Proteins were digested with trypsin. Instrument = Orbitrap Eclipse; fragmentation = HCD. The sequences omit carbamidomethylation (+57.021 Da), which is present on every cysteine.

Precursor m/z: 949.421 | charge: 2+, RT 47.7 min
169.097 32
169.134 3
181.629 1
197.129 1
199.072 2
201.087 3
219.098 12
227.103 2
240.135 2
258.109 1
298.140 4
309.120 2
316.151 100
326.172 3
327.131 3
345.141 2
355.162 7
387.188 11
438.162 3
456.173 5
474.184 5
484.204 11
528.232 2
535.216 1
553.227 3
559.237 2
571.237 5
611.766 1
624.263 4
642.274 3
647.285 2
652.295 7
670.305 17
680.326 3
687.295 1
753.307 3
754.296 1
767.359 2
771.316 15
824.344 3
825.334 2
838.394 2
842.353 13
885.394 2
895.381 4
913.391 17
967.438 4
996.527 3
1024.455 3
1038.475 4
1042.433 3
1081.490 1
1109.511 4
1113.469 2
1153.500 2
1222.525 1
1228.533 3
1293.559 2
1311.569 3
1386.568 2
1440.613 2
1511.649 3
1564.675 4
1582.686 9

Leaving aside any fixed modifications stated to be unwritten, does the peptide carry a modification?
Negative.

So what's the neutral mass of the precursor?
Neutral mass: 1896.827 Da; formula: (m/z − 1.00728) × 2.

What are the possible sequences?
* EAGSEPVPEQESAEAAPAE [99%]

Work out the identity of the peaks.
[(219.10, "y2"), (316.15, "y3"), (387.19, "y4"), (1228.53, "y12"), (201.09, "b2"), (258.11, "b3"), (345.14, "b4"), (474.18, "b5"), (571.24, "b6"), (670.31, "b7"), (767.36, "b8"), (1024.46, "b10"), (1153.50, "b11"), (1311.57, "b13"), (1440.61, "b14"), (1511.65, "b15"), (1582.69, "b16"), (298.14, "y3-H2O"), (1113.47, "y11-H2O"), (327.13, "b4-H2O"), (456.17, "b5-H2O"), (553.23, "b6-H2O"), (652.30, "b7-H2O"), (1222.53, "b12-H2O"), (1293.56, "b13-H2O"), (1564.68, "b16-H2O"), (169.10, "internal-AP"), (169.13, "internal-PV-CO"), (197.13, "internal-PV"), (227.10, "internal-EP"), (240.14, "internal-AAP"), (326.17, "internal-EPV"), (355.16, "internal-PEQ"), (484.20, "internal-PEQE"), (642.27, "internal-PEQESA"), (680.33, "internal-PVPEQE")]